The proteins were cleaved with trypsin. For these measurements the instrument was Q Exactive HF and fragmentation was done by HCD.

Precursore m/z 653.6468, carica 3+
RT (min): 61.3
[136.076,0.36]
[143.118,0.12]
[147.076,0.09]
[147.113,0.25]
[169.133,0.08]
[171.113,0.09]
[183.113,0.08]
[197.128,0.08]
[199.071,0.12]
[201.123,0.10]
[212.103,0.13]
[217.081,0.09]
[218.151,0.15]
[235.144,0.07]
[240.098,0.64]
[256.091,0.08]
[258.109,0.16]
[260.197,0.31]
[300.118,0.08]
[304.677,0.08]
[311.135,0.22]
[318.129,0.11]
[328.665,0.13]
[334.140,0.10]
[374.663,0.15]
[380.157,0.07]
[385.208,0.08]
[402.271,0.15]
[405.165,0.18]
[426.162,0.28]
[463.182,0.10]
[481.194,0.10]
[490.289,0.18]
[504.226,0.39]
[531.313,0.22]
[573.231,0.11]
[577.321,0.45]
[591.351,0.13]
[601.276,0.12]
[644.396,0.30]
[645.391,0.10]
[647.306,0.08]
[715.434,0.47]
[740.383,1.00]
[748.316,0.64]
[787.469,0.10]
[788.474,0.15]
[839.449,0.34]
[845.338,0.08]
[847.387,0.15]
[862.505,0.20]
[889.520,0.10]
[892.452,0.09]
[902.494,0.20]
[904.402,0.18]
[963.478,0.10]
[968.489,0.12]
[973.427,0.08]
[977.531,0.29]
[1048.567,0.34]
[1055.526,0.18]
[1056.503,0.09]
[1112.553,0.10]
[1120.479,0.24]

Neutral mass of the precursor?
1957.919 Da = 3 × (m/z − 1.00728).

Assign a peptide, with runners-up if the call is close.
{"VPFC[Carbamidomethyl]PM[Oxidation]VGSEVYSTEIK": "high, 95%"}

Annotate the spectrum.
136.076 → immonium Y
147.113 → y1+
169.133 → a2+
197.128 → b2+
199.071 → int(SE-H2O)
217.081 → int(SE)
260.197 → y2+
300.118 → int(STE-H2O)
318.129 → int(STE)
481.194 → int(YSTE)
490.289 → y4+
504.226 → b4+
577.321 → y5+
601.276 → b5+
740.383 → y6+
748.316 → b6+
839.449 → y7+
847.387 → b7+
904.402 → b8+
968.489 → y8+
973.427 → b9-H2O+
1055.526 → y9+
1112.553 → y10+
1120.479 → b10+
Probable second peptide in the scan: EQADFALEALAK, charge 2, m/z 653.34; its peaks: y2+ 218.151, b2+ 258.109, y4+ 402.271, y5+ 531.313, y6+ 644.396, y7+ 715.434, y8+ 862.505, y9+ 977.531, y10+ 1048.567